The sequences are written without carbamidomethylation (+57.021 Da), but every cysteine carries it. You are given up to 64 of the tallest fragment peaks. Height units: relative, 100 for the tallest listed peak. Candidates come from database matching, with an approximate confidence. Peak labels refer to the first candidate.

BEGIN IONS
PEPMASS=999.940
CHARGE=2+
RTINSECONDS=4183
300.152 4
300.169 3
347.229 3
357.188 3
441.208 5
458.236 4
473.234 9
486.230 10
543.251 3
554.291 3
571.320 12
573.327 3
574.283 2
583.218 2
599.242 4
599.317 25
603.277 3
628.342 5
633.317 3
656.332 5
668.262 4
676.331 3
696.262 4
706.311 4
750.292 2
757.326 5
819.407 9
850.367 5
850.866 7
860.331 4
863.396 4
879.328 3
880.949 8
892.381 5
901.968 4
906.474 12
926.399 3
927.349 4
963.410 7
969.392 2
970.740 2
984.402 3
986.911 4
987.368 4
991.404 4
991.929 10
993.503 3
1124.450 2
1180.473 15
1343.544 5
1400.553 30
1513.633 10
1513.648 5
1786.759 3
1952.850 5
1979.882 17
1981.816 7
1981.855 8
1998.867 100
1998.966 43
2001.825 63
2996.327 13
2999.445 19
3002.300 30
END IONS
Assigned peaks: y3+ +YYK 473.234 | y4+ +T 574.283 | y7+ +GCT 892.381 | y8+ +A 963.410 | y10+ +GC 1180.473 | y11+ +Y 1343.544 | y12+ +G 1400.553 | y13+ +I 1513.648 | y13++ 757.326 | y14++ +W 850.367 | b3+ +GLE 300.152 | b4+ +W 486.230 | b5+ +I 599.317 | b6+ +G 656.332 | b7+ +Y 819.407 | a4+ 458.236 | a5+ 571.320 | a6+ 628.342 | precursor-NH3++ 991.404 | precursor+ 1998.867 | internal WIG 357.188 | y14++ isotope 850.866
Match: GLEWIGYGCAGCTTYYK
Certainty: 99%
Runners-up: none
Modifications: only the fixed ones | Theoretical neutral mass: 1997.8652 Da | Matched intensity: 45% | Cleavages seen: 9 of 16 | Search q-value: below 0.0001 | Neutral mass: 1997.865 Da
Probably co-isolated: GSQYYNYESPMM(+15.99)LALSK (2+, m/z 999.45): y3+ 347.229 | b5+ 599.242 | y8+ 906.474 | y9+ 993.503

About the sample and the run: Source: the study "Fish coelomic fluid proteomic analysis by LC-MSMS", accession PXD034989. The proteins were cleaved with trypsin. MS/MS acquired on timsTOF Pro.